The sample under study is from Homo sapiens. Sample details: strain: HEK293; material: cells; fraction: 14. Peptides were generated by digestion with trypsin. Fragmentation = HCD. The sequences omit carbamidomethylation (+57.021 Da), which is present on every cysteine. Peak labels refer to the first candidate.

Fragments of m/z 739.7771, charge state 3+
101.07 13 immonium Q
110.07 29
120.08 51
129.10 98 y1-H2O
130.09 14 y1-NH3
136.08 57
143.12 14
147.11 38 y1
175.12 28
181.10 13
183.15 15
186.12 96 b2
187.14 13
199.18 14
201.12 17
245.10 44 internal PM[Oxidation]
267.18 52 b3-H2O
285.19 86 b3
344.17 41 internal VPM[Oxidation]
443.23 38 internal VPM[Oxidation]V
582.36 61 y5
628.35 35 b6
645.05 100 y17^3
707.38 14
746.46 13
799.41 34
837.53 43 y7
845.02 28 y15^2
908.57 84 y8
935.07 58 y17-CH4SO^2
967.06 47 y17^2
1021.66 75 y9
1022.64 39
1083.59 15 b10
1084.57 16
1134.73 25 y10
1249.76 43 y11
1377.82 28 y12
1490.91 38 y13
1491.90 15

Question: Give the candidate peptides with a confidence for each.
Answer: GKVPM[Oxidation]VVLQDILAVRPPQIK
Reliability: 0.99
Alternatives: none in contention